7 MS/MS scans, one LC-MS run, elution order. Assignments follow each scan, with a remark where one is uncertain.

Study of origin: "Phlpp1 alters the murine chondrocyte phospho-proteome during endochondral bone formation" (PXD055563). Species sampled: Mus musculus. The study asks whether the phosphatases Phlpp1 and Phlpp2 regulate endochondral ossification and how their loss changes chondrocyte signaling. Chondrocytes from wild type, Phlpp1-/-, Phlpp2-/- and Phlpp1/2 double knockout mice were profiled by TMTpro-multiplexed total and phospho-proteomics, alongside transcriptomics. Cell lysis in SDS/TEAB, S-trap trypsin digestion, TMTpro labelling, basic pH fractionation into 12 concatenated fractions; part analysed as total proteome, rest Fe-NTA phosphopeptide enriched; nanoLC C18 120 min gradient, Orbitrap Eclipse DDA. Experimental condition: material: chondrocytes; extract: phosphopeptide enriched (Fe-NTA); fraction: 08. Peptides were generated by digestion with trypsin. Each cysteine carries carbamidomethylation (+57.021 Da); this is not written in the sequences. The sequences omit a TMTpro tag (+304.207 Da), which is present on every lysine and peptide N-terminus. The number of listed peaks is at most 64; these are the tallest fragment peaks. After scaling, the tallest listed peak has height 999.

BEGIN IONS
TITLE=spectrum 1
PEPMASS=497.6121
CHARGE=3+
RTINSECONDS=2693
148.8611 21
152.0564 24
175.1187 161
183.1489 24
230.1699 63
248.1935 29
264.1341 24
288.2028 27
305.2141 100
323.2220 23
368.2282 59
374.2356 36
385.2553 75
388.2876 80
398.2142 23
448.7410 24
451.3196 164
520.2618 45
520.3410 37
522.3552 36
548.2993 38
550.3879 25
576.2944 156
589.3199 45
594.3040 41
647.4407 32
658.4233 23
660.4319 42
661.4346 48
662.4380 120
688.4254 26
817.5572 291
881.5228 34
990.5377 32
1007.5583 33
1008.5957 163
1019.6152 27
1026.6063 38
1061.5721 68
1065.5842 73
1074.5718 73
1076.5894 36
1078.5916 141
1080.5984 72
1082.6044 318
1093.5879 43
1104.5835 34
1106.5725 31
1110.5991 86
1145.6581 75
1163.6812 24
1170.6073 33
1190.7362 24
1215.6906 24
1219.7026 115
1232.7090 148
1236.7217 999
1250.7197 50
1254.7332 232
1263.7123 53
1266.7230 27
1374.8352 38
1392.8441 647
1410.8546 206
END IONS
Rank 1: S[Phospho]SDKPIR (90%) or SS[Phospho]DKPIR (5%)
Peaks accounted for, assuming the first:
175.12,y1
288.20,y2
305.21,intact tag
368.23,y3-NH3
385.26,y3
576.29,b3-H3PO4
817.56,y4
1008.60,b4-H3PO4
1019.62,y6
1106.57,b4

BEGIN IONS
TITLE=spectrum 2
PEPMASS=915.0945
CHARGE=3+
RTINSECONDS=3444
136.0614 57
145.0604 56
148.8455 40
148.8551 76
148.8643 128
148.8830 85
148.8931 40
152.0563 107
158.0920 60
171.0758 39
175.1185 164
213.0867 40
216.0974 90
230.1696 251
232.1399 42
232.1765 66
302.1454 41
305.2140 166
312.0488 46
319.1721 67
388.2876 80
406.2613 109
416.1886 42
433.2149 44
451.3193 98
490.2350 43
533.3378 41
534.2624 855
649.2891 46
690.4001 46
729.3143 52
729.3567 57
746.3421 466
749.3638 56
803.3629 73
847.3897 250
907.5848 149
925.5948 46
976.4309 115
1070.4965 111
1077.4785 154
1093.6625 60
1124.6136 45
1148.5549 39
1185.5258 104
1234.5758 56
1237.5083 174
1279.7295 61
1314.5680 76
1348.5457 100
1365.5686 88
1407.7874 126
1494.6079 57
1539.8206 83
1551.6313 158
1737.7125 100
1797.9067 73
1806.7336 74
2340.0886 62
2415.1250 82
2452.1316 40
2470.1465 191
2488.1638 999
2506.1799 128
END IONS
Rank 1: TKS[Phospho]WGEQCTETPDTNSGR via the M+1 peak (98%)
Peaks accounted for:
145.06,SG internal
158.09,y1-NH3
175.12,y1
213.09,PD internal
216.10,TN internal
232.14,y2
302.15,y3-NH3
305.21,intact tag
319.17,y3
406.26,b1
416.19,y4-NH3
433.21,y4
534.26,y5
649.29,y6
729.31,y7-NH3
746.34,y7
847.39,y8
907.58,b3-H3PO4
976.43,y9
1077.48,y10
1093.66,b4-H3PO4
1237.51,y11
1279.73,b6-H3PO4
1348.55,y12-NH3
1365.57,y12
1407.79,b7-H3PO4
1494.61,y13
1551.63,y14
1737.71,y15
1797.91,b10-H3PO4
1806.73,y16-H3PO4

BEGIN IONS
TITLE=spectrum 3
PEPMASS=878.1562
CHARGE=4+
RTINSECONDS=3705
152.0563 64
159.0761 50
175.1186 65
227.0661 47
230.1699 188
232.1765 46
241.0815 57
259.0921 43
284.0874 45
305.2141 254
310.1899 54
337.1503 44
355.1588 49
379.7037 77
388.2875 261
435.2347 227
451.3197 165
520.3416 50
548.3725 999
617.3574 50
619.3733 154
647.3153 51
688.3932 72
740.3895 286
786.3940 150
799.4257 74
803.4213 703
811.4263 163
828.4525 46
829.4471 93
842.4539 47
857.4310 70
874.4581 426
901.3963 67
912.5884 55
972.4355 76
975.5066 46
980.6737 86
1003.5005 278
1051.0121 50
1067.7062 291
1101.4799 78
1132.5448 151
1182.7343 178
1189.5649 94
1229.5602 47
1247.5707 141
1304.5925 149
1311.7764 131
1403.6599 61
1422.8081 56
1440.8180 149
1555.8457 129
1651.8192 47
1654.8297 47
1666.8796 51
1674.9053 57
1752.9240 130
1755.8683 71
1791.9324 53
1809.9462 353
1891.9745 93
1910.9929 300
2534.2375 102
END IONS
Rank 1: SQGDSNPAAIPHAAEDIQ[Deamidated]GDDRWMSQHNR via the M+1 peak (15%) or SQGDSNPAAIPHAAEDIQGDDRWMSQHNR via the M+2 peak (15%) or INDTTNDNM[Oxidation]SYSVEVSYMEIYCERVR via the M+1 peak (10%) or SQGDSNPAAIPHAAEDIQGDDRWMSQHN[Deamidated]R via the M+1 peak (5%)
Peaks accounted for, assuming the first:
175.12,y1
305.21,intact tag
740.39,b12²⁺
811.43,b14²⁺
1132.54,b9
1229.56,y9

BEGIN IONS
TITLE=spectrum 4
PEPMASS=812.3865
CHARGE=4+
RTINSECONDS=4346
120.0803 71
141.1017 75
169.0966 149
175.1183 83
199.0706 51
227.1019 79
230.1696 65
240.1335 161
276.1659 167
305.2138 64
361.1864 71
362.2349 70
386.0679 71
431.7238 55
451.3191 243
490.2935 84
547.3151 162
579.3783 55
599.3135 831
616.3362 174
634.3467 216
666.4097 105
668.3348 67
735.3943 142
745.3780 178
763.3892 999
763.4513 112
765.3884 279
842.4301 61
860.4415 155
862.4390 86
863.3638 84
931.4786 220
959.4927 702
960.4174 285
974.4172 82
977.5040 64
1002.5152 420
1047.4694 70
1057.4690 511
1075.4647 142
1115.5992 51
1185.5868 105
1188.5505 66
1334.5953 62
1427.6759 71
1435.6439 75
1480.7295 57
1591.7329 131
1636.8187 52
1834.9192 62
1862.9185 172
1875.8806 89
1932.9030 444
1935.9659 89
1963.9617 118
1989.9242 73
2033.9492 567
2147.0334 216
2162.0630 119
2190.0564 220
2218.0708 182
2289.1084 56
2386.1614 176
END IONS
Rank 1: no peptide assigned

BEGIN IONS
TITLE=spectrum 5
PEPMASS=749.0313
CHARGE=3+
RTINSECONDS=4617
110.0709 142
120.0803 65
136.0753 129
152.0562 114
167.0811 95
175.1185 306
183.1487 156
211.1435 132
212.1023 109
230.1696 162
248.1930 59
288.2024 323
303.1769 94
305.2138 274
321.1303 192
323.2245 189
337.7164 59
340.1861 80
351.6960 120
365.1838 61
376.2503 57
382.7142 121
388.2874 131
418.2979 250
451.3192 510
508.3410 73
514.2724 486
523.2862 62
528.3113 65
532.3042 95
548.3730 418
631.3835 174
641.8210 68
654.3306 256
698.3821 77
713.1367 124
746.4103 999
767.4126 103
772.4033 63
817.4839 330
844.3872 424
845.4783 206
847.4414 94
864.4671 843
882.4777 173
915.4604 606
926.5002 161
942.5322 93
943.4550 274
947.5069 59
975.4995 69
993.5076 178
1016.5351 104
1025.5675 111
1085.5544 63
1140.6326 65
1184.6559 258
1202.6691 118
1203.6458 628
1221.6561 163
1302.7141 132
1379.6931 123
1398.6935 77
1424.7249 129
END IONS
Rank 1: RTS[Phospho]DVPLEPLAS[Phospho]PNQR via the M+1 peak (55%) or RT[Phospho]SDVPLEPLAS[Phospho]PNQR via the M+1 peak (45%)
Peaks accounted for, assuming the first:
175.12,y1
183.15,PL-CO internal
211.14,PL internal
212.10,PN internal
303.18,y2
305.21,intact tag
340.19,PLE internal
365.18,b3²⁺
514.27,y4
528.31,b7-H3PO4²⁺
631.38,b3-H3PO4
641.82,b8²⁺
654.33,y6-H3PO4
746.41,b4-H3PO4
767.41,y7-H3PO4
844.39,b4
845.48,b5-H3PO4
864.47,y8-H3PO4
915.46,a5
942.53,b6-H3PO4
943.46,b5
993.51,y9-H3PO4
1184.66,b8-H3PO4
1203.65,y11-H3PO4
1302.71,y12-H3PO4
1379.69,b9

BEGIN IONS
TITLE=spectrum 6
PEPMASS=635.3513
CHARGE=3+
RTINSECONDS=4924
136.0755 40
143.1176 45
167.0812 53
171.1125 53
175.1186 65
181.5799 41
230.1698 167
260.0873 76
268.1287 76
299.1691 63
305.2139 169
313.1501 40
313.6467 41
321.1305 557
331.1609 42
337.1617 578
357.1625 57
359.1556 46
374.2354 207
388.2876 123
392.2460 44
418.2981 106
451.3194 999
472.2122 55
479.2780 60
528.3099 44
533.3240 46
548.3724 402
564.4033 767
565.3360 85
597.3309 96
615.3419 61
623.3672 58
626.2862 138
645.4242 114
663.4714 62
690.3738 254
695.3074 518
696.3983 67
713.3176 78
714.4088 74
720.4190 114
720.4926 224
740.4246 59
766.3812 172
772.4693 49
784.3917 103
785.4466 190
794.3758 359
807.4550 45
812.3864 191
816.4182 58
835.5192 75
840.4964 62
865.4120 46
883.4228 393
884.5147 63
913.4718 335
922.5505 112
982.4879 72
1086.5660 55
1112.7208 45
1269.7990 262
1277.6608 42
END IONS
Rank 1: S[Phospho]PGSVAVSN[Deamidated]GVIK (90%)
Peaks accounted for:
143.12,VA-CO internal
171.11,VA internal
260.09,SN[Deamidated]G internal
305.21,intact tag
359.16,VSN[Deamidated]G internal
451.32,y1
472.21,b1
528.31,b3-H3PO4
564.40,y2
615.34,b4-H3PO4
626.29,b3
663.47,y3
695.31,b4-H2O
713.32,b4
714.41,b5-H3PO4
720.49,y4
784.39,a5
785.45,b6-H3PO4
794.38,b5-H2O
812.39,b5
835.52,y5
865.41,b6-H2O
883.42,b6
884.51,b7-H3PO4
922.55,y6
982.49,b7
1086.57,b9-H3PO4

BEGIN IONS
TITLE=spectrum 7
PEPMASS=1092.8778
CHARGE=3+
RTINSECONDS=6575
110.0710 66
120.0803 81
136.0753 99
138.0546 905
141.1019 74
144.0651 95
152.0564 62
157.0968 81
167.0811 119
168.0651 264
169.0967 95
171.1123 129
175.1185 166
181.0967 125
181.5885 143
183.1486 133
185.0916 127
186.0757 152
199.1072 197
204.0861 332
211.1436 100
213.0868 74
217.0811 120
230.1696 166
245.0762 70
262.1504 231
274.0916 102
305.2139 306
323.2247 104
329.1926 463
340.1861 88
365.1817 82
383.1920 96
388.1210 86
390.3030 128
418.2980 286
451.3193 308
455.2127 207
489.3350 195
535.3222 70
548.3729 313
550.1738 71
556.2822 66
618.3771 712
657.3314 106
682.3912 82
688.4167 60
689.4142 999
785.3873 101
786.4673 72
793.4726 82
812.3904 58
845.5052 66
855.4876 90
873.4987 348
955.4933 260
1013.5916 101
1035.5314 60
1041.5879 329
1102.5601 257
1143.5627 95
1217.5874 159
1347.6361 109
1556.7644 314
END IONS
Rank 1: LAEAPSPAPTPSPTPLEDFGLQTSAS[Phospho]PGR via the M+1 peak (80%) or LAEAPSPAPTPSPTPLEDFGLQTS[Phospho]ASPGR via the M+1 peak (15%)
Peaks accounted for, assuming the first:
120.08,immonium F
141.10,AP-CO internal
157.10,PS-CO internal
167.08,PS-H2O internal
169.10,AP internal
171.11,GL internal
175.12,y1
181.10,PT-H2O internal
183.15,PL-CO internal
185.09,PS internal
199.11,PT internal
211.14,PL internal
217.08,ED-CO internal
245.08,ED internal
305.21,intact tag
329.19,y3
340.19,PLE internal
383.19,PTPS internal
390.30,a1
418.30,b1
455.21,PLED internal
489.34,b2
556.28,y6-H3PO4
618.38,b3
657.33,y7-H3PO4
689.41,b4
785.39,y8-H3PO4
786.47,b5
845.51,a6
855.49,b6-H2O
873.50,b6
955.49,y10-H3PO4
1013.59,a8
1041.59,b8
1102.56,y11-H3PO4
1217.59,y12-H3PO4
1556.76,y15-H3PO4